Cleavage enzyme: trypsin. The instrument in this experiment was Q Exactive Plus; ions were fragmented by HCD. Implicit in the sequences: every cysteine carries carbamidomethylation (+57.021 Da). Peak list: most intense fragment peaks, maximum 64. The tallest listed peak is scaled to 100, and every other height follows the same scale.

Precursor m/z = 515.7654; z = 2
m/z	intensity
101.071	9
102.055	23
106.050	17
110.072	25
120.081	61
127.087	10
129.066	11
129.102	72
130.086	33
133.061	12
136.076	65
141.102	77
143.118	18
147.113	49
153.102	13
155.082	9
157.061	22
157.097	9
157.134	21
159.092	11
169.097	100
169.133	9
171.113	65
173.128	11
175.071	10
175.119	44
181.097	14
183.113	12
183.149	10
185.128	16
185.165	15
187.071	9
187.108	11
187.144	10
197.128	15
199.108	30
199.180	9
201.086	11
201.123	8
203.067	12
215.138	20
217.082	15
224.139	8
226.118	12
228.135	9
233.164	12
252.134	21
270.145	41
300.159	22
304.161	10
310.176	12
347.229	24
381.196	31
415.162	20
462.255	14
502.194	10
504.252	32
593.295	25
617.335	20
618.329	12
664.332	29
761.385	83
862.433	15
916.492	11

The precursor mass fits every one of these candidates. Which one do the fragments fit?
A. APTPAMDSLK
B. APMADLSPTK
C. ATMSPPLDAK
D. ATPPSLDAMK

Option A.

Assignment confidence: very high, 99%
Interpreted peaks: 147.113 -> y(1), 347.229 -> y(3), 462.255 -> y(4), 593.295 -> y(5), 664.332 -> y(6), 761.385 -> y(7), 381.196 -> y(7)^2, 862.433 -> y(8), 169.097 -> b(2), 270.145 -> b(3), 129.102 -> y(1)-H2O, 130.086 -> y(1)-NH3, 252.134 -> b(3)-H2O, 141.102 -> a(2), 415.162 -> internal PAMD, 502.194 -> internal PAMDS